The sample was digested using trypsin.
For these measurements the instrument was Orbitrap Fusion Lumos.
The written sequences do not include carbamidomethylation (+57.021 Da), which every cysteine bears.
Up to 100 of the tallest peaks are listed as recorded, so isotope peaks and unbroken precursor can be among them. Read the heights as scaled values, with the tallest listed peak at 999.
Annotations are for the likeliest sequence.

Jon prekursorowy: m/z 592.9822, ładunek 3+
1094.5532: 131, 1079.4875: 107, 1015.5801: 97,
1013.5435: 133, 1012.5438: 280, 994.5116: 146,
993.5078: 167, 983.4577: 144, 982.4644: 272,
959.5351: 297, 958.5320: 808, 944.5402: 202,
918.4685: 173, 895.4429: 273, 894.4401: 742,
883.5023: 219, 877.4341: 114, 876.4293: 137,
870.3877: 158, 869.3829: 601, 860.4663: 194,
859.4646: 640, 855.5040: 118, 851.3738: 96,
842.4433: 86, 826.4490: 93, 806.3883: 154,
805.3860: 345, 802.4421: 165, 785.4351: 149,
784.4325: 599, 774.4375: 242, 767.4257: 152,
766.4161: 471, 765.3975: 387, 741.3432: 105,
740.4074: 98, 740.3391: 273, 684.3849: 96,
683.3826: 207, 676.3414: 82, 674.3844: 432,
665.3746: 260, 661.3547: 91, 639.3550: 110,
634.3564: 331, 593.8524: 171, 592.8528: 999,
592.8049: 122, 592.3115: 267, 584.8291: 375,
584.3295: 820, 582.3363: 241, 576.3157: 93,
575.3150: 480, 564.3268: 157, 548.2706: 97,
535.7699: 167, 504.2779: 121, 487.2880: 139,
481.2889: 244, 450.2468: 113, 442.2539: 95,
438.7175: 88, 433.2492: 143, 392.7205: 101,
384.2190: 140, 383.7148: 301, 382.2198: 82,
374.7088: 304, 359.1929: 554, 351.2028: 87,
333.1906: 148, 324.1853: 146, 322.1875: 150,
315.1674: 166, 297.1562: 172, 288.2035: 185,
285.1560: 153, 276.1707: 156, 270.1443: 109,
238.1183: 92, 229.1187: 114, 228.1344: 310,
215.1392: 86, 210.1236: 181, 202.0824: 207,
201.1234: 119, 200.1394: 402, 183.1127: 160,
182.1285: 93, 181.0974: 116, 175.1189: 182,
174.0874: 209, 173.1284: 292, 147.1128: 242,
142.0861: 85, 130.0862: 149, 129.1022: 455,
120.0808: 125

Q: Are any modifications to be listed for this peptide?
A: No, none to report.

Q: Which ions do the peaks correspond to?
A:
147.1128 → y1 +K
359.1929 → y3 +PD
487.2880 → y4 +K
634.3564 → y5 +F
765.3975 → y6 +M
894.4401 → y7 +E
993.5078 → y8 +V
1094.5532 → y9 +T
382.2198 → b4
481.2889 → b5 +V
582.3363 → b6 +T
683.3826 → b7 +T
784.4325 → b8 +T
392.7205 → b8++
883.5023 → b9 +V
442.2539 → b9++
1012.5438 → b10 +E
129.1022 → y1-H2O
130.0862 → y1-NH3
876.4293 → y7-H2O
438.7175 → y7-H2O++
564.3268 → b6-H2O
665.3746 → b7-H2O
333.1906 → b7-H2O++
766.4161 → b8-H2O
383.7148 → b8-H2O++
433.2492 → b9-H2O++
855.5040 → a9
120.0808 → imm F
384.2190 → b8-H2O++ M+1
684.3849 → b7 M+1
767.4257 → b8-H2O M+1
785.4351 → b8 M+1
877.4341 → y7-H2O M+1
895.4429 → y7 M+1
994.5116 → y8 M+1
1013.5435 → b10 M+1

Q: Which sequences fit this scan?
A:
1) GRPAVTTTVEMFKPDK | 99%

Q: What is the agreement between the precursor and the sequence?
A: The deviation from the calculated m/z of 592.9819 is +0.4 ppm.

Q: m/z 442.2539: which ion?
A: The peak at m/z 442.2539 comes from b9++, that is, the first 9 residues (GRPAVTTTV), charge 2+.